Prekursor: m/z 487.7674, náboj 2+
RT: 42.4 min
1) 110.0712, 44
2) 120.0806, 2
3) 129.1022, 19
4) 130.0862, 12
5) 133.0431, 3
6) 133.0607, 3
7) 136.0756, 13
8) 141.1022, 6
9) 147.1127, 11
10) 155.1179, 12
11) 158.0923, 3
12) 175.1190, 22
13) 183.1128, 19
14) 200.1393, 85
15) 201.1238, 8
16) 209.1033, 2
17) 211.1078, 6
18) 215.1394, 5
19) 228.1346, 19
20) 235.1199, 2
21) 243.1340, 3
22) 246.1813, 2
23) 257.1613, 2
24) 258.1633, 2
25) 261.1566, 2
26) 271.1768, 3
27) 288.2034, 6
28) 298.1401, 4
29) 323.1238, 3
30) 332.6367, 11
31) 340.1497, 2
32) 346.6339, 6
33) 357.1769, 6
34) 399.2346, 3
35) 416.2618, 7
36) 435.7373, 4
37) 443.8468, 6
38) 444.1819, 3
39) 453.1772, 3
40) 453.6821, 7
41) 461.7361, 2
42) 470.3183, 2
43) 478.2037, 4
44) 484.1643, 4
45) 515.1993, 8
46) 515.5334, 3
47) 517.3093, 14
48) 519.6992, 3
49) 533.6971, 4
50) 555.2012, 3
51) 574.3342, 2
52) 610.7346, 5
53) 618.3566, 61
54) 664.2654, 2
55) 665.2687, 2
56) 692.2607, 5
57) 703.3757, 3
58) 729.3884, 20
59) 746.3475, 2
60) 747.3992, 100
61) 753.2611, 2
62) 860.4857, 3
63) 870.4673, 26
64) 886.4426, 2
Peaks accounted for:
  175.1190 y1
  288.2034 y2
  416.2618 y3
  517.3093 y4
  618.3566 y5
  747.3992 y6
  860.4857 y7
  228.1346 b2
  357.1769 b3
  158.0923 y1-NH3
  271.1768 y2-NH3
  399.2346 y3-NH3
  729.3884 y6-H2O
  211.1078 b2-NH3
  340.1497 b3-NH3
  200.1393 a2
  215.1394 internal LE-CO
  243.1340 internal LE
Top hit: NLETTQIR
Confidence: secure
Modified residues: none
Mass error: +1.0 ppm
Backbone bonds with an ion: 7 of 7
Neutral mass: 973.520 Da
Cleavage: one end was not made by the enzyme

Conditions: Enzyme used for proteolysis: trypsin. The instrument in this experiment was Orbitrap Exploris 480; ions were fragmented by HCD.